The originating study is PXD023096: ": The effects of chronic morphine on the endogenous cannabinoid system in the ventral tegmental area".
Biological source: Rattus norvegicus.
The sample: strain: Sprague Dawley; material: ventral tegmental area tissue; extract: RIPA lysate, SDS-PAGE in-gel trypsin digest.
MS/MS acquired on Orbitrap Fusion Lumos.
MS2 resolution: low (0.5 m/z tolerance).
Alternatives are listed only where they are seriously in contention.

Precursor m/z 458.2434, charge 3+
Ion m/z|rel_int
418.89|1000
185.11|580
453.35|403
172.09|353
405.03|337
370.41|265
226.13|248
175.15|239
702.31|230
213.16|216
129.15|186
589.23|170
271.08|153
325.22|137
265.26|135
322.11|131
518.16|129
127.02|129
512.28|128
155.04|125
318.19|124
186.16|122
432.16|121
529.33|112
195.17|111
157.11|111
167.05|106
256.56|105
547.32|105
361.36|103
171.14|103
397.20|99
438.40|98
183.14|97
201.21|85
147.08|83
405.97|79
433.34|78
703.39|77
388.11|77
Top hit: GNVVPS[+79.9663]PLPTRR
Conf.: strong
Chemical formula: C56H98N19O19P; Theoretical neutral mass: 1371.7024 Da; Error: +4.3 ppm; Matched intensity: 29%; Bond coverage: 6 of 11; Source protein: Calcium-regulated heat stable protein 1 (Carhsp1, Q9WU49); Organism: Rattus norvegicus; Order not shown by the fragments: G1-N2, V4-S6, P7-L8, T10-R11
Peaks accounted for: 172.09: b2; 405.03: y7-H3PO4++; 370.41: y6++; 175.15: y1; 271.08: b3; 265.26: y4++; 512.28: y4-NH3; 155.04: b2-NH3; 432.16: y3; 529.33: y4; 157.11: y1-H2O